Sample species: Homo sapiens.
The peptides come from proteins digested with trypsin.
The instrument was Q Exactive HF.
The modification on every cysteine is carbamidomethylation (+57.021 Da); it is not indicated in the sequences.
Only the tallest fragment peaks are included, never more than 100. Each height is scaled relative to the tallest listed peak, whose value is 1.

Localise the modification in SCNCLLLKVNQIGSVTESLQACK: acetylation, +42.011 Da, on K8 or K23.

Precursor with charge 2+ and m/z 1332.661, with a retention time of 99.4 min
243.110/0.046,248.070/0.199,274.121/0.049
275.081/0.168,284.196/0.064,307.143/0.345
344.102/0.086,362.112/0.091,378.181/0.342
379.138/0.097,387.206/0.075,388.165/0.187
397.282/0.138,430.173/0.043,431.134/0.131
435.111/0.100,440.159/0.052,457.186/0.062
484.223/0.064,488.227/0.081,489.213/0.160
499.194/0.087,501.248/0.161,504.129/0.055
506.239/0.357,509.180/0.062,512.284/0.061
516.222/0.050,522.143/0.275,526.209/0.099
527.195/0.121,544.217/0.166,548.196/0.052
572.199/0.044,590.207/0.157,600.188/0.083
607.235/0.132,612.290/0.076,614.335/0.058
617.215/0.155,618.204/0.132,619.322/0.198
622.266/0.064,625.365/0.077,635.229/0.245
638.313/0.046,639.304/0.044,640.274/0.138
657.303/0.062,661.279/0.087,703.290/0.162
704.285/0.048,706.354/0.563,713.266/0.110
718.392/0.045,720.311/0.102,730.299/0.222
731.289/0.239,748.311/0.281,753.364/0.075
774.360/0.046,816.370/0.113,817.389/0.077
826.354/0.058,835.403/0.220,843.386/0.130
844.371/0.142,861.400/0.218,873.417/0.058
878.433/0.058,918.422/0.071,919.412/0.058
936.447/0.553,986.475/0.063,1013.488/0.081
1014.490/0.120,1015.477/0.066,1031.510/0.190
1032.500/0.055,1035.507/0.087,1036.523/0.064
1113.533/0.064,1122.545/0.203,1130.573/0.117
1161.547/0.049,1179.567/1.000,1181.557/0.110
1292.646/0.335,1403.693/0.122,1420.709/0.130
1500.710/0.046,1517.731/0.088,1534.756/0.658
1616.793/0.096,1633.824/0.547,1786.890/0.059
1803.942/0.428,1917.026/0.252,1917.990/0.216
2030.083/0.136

The modified residue is K8: SCNCLLLK(ac)VNQIGSVTESLQACK. When tested against y6 at 706.354, y11 at 1179.567 and y14 at 1534.756, the placement at K8 holds and the placement at K23 does not.

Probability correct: 0.99
Assignments: y2 at 307.14 | y3 at 378.18 | y4 at 506.24 | y5 at 619.32 | y6 at 706.35 | y7 at 835.40 | y8 at 936.45 | y9 at 1035.51 | y10 at 1122.55 | y11 at 1179.57 | y12 at 1292.65 | y13 at 1420.71 | y14 at 1534.76 | y15 at 1633.82 | y16 at 1803.94 | y17 at 1917.03 | y18 at 2030.08 | b2 at 248.07 | b3 at 362.11 | b4 at 522.14 | b5 at 635.23 | b6 at 748.31 | b7 at 861.40 | b8 at 1031.51 | b9 at 1130.57 | y4-H2O at 488.23 | y4-NH3 at 489.21 | y7-H2O at 817.39 | y8-NH3 at 919.41 | y11-H2O at 1161.55 | y12-NH3++ at 638.31 | y13-NH3 at 1403.69 | y14-NH3 at 1517.73 | y15-NH3 at 1616.79 | y16-NH3 at 1786.89 | b3-H2O at 344.10 | b4-H2O at 504.13 | b5-H2O at 617.22 | b5-NH3 at 618.20 | b6-H2O at 730.30 | b6-NH3 at 731.29 | b7-H2O at 843.39 | b7-NH3 at 844.37 | b8-H2O at 1013.49 | b9-NH3 at 1113.53 | a5 at 607.24 | int. NQ at 243.11 | int. CL at 274.12 | int. CN at 275.08 | int. LK(ac) at 284.20 | int. CLL at 387.21 | int. NCL at 388.17 | int. LLK(ac) at 397.28 | int. CNC at 435.11 | int. NCLL at 501.25 | int. K(ac)VNQ at 512.28 | int. CNCL at 548.20